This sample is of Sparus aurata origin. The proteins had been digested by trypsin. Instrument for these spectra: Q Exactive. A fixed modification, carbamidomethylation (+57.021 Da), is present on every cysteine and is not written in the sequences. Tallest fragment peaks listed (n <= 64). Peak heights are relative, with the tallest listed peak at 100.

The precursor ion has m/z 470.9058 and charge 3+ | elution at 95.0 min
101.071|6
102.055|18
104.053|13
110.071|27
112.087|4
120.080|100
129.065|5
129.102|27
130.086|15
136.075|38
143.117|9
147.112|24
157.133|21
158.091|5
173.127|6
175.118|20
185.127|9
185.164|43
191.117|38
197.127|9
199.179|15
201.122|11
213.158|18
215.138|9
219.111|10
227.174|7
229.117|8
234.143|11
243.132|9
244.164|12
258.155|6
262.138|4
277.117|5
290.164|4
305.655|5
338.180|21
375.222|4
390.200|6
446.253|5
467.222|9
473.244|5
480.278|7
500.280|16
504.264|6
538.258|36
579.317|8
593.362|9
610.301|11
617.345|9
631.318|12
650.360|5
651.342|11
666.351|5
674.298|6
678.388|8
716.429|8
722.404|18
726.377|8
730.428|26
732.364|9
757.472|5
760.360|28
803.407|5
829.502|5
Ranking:
- TRLEMEIAEYR, 0.99
PTMs: none
Calculated mass: 1409.6973 Da
Precursor mass error: -1.2 ppm
Matched intensity: 28%
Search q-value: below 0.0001
Residues whose order the peaks leave open: T1-R2, L3-E4
Marked peaks: 175.118 [y1], 338.180 [y2], 467.222 [y3], 538.258 [y4], 651.342 [y5], 258.155 [b2], 500.280 [b4], 631.318 [b5], 760.360 [b6], 158.091 [y1-17], 732.364 [a6], 102.055 [imm(E)], 104.053 [imm(M)], 112.087 [imm(R-17)], 136.075 [imm(Y)]